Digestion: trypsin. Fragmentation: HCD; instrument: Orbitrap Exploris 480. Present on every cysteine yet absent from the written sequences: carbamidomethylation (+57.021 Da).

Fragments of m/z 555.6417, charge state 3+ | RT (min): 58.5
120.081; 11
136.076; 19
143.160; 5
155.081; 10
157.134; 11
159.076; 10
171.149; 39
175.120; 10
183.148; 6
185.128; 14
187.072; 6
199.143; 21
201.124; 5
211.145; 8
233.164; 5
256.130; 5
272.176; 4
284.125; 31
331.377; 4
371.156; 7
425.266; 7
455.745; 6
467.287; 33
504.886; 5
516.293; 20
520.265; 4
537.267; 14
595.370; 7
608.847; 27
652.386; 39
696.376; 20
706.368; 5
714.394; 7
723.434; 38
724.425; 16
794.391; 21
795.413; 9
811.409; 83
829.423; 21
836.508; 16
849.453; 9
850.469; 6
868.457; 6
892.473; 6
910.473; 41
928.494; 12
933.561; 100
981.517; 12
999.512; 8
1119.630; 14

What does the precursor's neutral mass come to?
1663.903 Da; that is (m/z − 1.00728) times 3.

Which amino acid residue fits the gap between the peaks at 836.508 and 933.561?
The spacing of 97.053 matches proline (P), whose residue mass is 97.053.

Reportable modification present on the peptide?
None to report.

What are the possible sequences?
{"VVYSPGEPLAGAVHLR": "high"}

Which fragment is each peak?
175.120 [y1], 425.266 [y3], 595.370 [y5], 652.386 [y6], 723.434 [y7], 836.508 [y8], 933.561 [y9], 467.287 [y9²⁺], 1119.630 [y11], 608.847 [y12²⁺], 199.143 [b2], 829.423 [b8], 811.409 [b8-H2O], 171.149 [a2], 155.081 [int(PG)], 157.134 [int(LA-CO)], 159.076 [int(GE-CO)], 185.128 [int(LA)], 187.072 [int(GE)], 211.145 [int(PL)], 284.125 [int(PGE)], 371.156 [int(SPGE)], 136.076 [immonium Y]

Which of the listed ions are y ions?
y1, y3, y5, y6, y7, y8, y9, y11 and y12.

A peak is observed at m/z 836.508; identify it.
m/z: 836.508 | Ion: y8 | Description: the last 8 residues (LAGAVHLR), charge 1+

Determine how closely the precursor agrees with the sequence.
Calc. m/z 555.6421, error -0.8 ppm.

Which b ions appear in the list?
b2 and b8.